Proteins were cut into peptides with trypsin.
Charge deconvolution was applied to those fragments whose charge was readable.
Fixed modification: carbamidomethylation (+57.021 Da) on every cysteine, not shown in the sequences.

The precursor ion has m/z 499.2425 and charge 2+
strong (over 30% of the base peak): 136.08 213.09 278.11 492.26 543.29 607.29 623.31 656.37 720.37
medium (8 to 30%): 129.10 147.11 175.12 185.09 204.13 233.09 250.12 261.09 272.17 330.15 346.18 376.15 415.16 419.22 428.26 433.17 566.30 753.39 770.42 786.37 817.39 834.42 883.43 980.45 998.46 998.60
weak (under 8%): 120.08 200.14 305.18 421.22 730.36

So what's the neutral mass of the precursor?
M = (m/z − 1.00728) × 2 = 996.470 Da.

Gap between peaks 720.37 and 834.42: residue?
The gap is 114.05, which matches asparagine (N), residue mass 114.04.

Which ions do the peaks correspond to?
175.12: y1+; 421.22: y3+; 492.26: y4+; 607.29: y5+; 720.37: y6+; 834.42: y7+; 278.11: b2+; 428.26: y4-CH4SO+; 543.29: y5-CH4SO+; 656.37: y6-CH4SO+; 770.42: y7-CH4SO+; 817.39: y7-NH3+; 261.09: b2-NH3+; 250.12: a2+; 136.08: imm(Y)

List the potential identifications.
YNLDAM(ox)VR (99%)

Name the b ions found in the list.
b2.

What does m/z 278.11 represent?
Assignment for m/z 278.11: b2+, i.e. the first 2 residues (YN), charge 1+.